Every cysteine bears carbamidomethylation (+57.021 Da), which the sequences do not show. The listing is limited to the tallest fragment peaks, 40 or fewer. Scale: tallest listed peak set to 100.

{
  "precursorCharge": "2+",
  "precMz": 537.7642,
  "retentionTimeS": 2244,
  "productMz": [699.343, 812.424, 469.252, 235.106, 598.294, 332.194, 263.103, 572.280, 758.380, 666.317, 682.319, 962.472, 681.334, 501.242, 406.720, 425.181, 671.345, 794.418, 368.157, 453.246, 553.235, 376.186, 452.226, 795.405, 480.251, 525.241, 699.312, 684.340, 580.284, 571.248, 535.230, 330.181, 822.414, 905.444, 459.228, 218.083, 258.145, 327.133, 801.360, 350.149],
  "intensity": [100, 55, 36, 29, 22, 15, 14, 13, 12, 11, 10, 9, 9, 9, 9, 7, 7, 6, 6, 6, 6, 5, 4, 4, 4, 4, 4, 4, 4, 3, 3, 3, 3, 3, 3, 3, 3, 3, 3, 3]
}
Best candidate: DFITEHGQK (0.99)
Modified residues: none
Formula: C47H71N13O16
Calculated mass: 1073.5142 Da
Share of listed intensity explained: 76%
Bond coverage: 6 of 8
Neutral mass: 1073.514 Da
Residues whose order the peaks leave open: G7-K9
Peak labels: [(235.106, "a2"), (258.145, "y2-NH3"), (263.103, "b2"), (332.194, "y3"), (350.149, "int. TEH-H2O"), (368.157, "int. TEH"), (376.186, "b3"), (406.720, "y7(2+)"), (425.181, "int. TEHG"), (452.226, "y4-NH3"), (459.228, "b4-H2O"), (469.252, "y4"), (480.251, "y8(2+)"), (580.284, "y5-H2O"), (598.294, "y5"), (681.334, "y6-H2O"), (682.319, "y6-NH3"), (699.343, "y6"), (794.418, "y7-H2O"), (795.405, "y7-NH3"), (812.424, "y7")]

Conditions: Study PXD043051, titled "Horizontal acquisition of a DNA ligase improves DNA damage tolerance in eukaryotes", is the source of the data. Species sampled: Adineta vaga. Sample details: material: whole animal soluble protein extract. Proteins were subjected to digestion with trypsin. Acquisition instrument: timsTOF Pro.